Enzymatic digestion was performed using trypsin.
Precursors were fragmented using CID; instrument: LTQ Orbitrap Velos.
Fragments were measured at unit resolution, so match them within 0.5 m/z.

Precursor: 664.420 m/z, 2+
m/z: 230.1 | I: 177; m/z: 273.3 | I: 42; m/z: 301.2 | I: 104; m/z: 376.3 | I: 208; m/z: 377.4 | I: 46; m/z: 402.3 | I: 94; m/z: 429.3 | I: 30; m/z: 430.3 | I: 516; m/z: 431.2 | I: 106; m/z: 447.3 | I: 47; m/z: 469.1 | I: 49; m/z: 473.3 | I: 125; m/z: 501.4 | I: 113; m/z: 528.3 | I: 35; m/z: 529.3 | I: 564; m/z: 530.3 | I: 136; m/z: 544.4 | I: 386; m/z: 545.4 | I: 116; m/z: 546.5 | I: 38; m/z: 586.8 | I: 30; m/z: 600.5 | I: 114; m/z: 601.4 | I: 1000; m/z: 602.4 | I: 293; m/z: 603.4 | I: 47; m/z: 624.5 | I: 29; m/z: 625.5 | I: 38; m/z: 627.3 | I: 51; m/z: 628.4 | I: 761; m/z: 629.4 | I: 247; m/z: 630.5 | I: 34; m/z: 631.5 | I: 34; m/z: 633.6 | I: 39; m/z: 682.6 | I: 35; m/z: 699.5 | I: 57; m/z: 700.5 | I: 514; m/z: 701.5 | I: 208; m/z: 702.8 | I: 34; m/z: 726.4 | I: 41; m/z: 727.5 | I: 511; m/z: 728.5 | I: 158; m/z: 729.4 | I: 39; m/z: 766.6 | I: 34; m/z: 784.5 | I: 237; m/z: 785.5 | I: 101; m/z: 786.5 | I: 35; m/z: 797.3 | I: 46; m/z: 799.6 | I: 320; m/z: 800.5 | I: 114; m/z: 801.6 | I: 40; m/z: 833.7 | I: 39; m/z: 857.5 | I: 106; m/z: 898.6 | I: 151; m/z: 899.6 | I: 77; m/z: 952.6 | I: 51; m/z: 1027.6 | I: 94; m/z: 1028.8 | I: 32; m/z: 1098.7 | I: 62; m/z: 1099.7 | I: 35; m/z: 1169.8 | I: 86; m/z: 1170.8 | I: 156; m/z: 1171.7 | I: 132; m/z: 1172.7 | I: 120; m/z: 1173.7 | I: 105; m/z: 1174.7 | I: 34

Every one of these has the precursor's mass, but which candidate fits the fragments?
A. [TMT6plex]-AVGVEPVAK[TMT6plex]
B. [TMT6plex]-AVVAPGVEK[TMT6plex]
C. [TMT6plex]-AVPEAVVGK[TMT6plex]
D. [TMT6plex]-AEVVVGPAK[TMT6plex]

D
For the b and y ions, the match counts are 6 for A, 4 for B, 6 for C and 15 for D.

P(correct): 0.99
Peaks accounted for: 376.3 (y1+), 447.3 (y2+), 544.4 (y3+), 601.4 (y4+), 700.5 (y5+), 799.6 (y6+), 898.6 (y7+), 1027.6 (y8+), 301.2 (b1+), 430.3 (b2+), 529.3 (b3+), 628.4 (b4+), 727.5 (b5+), 784.5 (b6+), 952.6 (b8+), 429.3 (y2-H2O+), 273.3 (a1+), 402.3 (a2+), 501.4 (a3+), 699.5 (a5+), 377.4 (y1+ isotope), 431.2 (b2+ isotope), 530.3 (b3+ isotope), 545.4 (y3+ isotope), 602.4 (y4+ isotope), 629.4 (b4+ isotope), 701.5 (y5+ isotope), 728.5 (b5+ isotope), 785.5 (b6+ isotope), 800.5 (y6+ isotope), 899.6 (y7+ isotope)